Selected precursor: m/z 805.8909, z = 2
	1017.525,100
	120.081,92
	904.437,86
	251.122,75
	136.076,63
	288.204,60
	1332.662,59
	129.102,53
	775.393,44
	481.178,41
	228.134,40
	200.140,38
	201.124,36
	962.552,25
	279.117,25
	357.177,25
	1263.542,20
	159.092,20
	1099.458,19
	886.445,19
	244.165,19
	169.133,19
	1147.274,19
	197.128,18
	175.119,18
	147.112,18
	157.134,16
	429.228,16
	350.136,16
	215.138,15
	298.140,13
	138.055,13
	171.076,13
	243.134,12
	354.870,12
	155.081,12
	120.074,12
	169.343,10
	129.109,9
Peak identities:
m/z 120.081: immonium F
m/z 175.119: y1+
m/z 215.138: internal IE-CO
m/z 243.134: internal IE
m/z 251.122: a2+
m/z 279.117: b2+
m/z 288.204: y2+
m/z 350.136: internal FSD
m/z 481.178: b4+
m/z 775.393: y7+
m/z 904.437: y8+
m/z 1017.525: y9+
m/z 1332.662: y12+
Leading candidate: MFSDIIETAEADLR, 0.99
Formula: C69H111N17O25S; Calculated monoisotopic mass: 1609.7658 Da; Error: +0.9 ppm; Share of listed intensity explained: 53%; Protein: Phosphoserine aminotransferase (serC, B0MCE5); Location: 47-60

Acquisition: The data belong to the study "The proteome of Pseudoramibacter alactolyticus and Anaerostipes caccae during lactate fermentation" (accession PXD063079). Species listed for the study: Anaerostipes caccae and Pseudoramibacter alactolyticus. The sample: material: cells; time: mid-exponential phase. Protease for the digest: trypsin. The spectra come from Q Exactive, and fragmentation was by HCD.